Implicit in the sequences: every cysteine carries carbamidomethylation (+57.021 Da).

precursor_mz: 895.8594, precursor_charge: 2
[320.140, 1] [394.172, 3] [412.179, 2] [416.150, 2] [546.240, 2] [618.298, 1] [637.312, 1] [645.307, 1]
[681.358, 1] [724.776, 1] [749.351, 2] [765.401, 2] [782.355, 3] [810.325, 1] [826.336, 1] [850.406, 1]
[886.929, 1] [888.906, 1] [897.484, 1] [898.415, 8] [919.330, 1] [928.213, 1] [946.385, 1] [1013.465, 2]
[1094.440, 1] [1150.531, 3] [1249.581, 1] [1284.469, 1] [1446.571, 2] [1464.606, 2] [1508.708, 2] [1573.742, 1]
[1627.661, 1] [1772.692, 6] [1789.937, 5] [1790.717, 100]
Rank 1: YYQENFCEQICSK, carrying a sodium ion in place of a proton (+21.982 Da) at an undetermined site [0.40]
Neutral mass: 1789.704 Da
Peak annotations:
394.172: y3
946.385: y7
1464.606: y11
1627.661: y12
1284.469: b9
618.298: y5-17
1446.571: y11-18
1790.717: precursor

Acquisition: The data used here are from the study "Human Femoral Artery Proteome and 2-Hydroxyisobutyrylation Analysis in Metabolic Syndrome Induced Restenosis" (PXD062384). The sample was sourced from Homo sapiens. The proteins underwent trypsin digestion. Tandem mass spectra were obtained on timsTOF Pro. Where isotope peaks gave a fragment's charge, it was converted to its singly charged m/z.